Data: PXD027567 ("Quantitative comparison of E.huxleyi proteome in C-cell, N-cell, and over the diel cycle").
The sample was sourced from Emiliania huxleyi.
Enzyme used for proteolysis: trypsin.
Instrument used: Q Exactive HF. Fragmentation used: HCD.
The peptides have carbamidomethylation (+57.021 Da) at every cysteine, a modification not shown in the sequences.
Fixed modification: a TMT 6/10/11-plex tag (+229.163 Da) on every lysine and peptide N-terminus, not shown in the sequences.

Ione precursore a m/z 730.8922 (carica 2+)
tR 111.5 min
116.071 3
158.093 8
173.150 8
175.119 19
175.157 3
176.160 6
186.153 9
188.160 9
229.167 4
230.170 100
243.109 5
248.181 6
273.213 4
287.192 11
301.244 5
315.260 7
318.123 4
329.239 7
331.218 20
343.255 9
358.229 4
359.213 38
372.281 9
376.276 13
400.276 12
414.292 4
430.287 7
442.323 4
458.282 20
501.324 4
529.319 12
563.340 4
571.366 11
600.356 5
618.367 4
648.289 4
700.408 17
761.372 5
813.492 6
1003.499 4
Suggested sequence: EVLELAGNACR
Match probability: 0.99
Other contenders: n/a
Modifications: only the fixed ones | Chemical formula: C58[13C]4H106N17[15N]O20S | Error: +2.9 ppm | Share of listed intensity explained: 61% | Bonds covered: 6 of 10 | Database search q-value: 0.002 | Peptide ends: one end was not made by the enzyme | Order not fixed by the main ion series: A6-C10
Fragment matches: y1-NH3 = 158.09, y1 = 175.12, whole tag = 230.17, internal-AGN = 243.11, y2-NH3 = 318.12, a1 = 331.22, b1 = 359.21, a2 = 430.29, b2 = 458.28, b3 = 571.37, y6 = 648.29, b4 = 700.41, y7 = 761.37, b5 = 813.49, y9 = 1003.50